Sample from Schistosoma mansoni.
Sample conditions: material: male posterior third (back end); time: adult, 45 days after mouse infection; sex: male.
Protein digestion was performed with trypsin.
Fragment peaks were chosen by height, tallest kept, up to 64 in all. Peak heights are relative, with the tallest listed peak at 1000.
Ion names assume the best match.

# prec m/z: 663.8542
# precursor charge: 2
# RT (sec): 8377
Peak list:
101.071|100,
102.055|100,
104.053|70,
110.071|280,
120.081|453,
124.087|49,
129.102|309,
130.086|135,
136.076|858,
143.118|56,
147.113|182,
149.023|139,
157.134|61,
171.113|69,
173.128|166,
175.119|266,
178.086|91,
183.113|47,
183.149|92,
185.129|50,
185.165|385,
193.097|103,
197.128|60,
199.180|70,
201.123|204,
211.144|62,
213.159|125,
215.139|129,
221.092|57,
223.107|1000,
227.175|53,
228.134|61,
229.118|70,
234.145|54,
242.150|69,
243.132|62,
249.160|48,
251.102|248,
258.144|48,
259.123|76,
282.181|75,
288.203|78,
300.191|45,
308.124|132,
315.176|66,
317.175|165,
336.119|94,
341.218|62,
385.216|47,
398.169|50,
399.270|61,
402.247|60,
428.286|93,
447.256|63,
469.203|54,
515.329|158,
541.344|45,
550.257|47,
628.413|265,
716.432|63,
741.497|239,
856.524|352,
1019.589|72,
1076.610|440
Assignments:
m/z 175.119: y1 +R
m/z 288.203: y2 +L
m/z 402.247: y3 +N
m/z 515.329: y4 +I
m/z 628.413: y5 +I
m/z 741.497: y6 +I
m/z 856.524: y7 +D
m/z 1019.589: y8 +Y
m/z 1076.610: y9 +G
m/z 251.102: b2 +SY
m/z 308.124: b3 +G
m/z 385.216: y3-NH3
m/z 223.107: a2
m/z 193.097: YG-CO internal
m/z 199.180: II-CO internal
m/z 201.123: DI-CO internal
m/z 221.092: YG internal
m/z 227.175: II internal
m/z 228.134: IN internal
m/z 229.118: DI internal
m/z 336.119: GYD internal
m/z 341.218: IIN internal
m/z 136.076: imm Y
Possible sequences:
1. SYGYDIIINLR (99%)
Mods: none
Formula: C61H95N15O18
Theoretical neutral mass: 1325.6980 Da
Precursor error: -3.1 ppm
Cleavages seen: 9 of 10
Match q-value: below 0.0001
Residues the ladder does not order: S1-Y2